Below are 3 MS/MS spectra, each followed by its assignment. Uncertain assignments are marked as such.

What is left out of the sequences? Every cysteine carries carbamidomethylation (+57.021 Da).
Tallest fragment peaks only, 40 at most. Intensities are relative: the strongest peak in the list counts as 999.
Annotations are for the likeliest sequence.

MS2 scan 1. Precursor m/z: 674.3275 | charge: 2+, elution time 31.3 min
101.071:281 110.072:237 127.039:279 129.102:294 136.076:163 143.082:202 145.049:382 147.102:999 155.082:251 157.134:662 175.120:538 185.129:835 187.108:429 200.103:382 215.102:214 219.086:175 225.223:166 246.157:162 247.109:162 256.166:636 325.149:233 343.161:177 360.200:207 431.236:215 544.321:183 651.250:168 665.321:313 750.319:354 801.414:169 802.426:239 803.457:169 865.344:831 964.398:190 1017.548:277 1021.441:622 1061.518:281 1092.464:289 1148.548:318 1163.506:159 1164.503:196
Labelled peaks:
y1 175.120
y5 651.250
y6 750.319
y7 865.344
y8 964.398
y9 1021.441
y10 1092.464
y11 1163.506
b2 185.129
b3 256.166
a2 157.134
parent-18(2+) 665.321
internal AA 143.082
internal VD-28 187.108
internal AAG 200.103
internal VD 215.102
internal AGVD 343.161
y11 13C 1164.503
Candidate: ALAAGVDVNSCDR (90%)
PTMs: only the fixed ones | Matched intensity: 55%

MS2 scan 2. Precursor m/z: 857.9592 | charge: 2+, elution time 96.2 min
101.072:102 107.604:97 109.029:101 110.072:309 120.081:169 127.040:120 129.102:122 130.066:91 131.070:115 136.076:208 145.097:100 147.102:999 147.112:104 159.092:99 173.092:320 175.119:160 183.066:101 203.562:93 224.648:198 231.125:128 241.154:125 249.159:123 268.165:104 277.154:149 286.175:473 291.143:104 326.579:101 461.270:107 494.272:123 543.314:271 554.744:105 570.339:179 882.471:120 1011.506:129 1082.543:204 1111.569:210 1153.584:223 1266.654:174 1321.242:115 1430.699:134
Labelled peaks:
y1 147.112
y8 882.471
y9 1011.506
y10 1082.543
y11 1153.584
y12 1266.654
b2 173.092
b3 286.175
y1-18 129.102
b3-18 268.165
a2 145.097
imm. H 110.072
imm. Y 136.076
Candidate: TALYLAAEN[+0.9840]GHVEVVK (80%)

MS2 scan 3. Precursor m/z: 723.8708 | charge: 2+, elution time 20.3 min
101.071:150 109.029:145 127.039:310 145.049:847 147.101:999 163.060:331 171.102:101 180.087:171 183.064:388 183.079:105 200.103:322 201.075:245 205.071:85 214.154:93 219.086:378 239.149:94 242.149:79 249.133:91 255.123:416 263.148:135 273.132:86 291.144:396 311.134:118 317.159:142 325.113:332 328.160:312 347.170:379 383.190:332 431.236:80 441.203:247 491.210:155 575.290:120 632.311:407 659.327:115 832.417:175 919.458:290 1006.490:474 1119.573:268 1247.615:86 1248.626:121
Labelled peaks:
y5 431.236
y7 575.290
y8 632.311
y10 832.417
y11 919.458
y12 1006.490
y13 1119.573
y14 1247.615
b2 200.103
b3 328.160
b2-17 183.079
b3-17 311.134
imm. Q 101.071
y14 13C 1248.626
Candidate: AQQLSSSLGGSAGGAR (99%)
PTMs: none | Matched intensity: 30%

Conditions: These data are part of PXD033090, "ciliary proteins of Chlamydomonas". Sample from Chlamydomonas reinhardtii. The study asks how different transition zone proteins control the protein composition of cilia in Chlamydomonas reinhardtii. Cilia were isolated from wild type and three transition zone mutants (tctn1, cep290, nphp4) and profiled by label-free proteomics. The protease used was trypsin. Spectra were acquired by HCD fragmentation; the instrument was Q Exactive HF.